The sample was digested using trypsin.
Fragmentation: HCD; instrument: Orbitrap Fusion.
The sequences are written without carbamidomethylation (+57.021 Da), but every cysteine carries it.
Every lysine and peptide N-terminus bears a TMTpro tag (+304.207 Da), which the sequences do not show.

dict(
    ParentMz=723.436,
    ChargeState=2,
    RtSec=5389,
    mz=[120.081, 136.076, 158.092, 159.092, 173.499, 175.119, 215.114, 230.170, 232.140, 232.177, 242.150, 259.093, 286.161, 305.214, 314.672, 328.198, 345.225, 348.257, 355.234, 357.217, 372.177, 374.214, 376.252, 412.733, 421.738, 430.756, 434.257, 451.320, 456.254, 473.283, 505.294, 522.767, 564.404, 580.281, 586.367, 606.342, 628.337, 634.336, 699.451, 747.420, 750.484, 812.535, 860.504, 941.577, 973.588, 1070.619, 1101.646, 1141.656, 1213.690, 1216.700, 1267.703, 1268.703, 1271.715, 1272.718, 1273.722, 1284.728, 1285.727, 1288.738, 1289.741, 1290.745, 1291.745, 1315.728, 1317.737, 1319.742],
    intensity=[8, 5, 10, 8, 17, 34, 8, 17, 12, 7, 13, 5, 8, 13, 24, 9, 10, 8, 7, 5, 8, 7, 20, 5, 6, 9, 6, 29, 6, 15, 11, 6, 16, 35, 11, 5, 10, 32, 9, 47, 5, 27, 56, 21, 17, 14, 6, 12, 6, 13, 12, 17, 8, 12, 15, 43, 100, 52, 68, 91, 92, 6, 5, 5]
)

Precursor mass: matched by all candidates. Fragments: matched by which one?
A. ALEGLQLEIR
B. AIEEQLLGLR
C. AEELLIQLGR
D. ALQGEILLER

Selected: C, AEELLIQLGR. Matched b and y ions by option: 3 for A, 7 for B, 16 for C and 3 for D.

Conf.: very high
What each peak is: 158.092 -> y1-NH3 | 175.119 -> y1 | 215.114 -> y2-NH3 | 232.140 -> y2 | 305.214 -> whole tag | 328.198 -> y3-NH3 | 345.225 -> y3 | 348.257 -> a1 | 355.234 -> int. LIQ | 372.177 -> int. EEL | 376.252 -> b1 | 456.254 -> y4-NH3 | 473.283 -> y4 | 505.294 -> b2 | 586.367 -> y5 | 606.342 -> a3 | 634.336 -> b3 | 699.451 -> y6 | 747.420 -> b4 | 812.535 -> y7 | 860.504 -> b5 | 941.577 -> y8 | 973.588 -> b6 | 1070.619 -> y9 | 1101.646 -> b7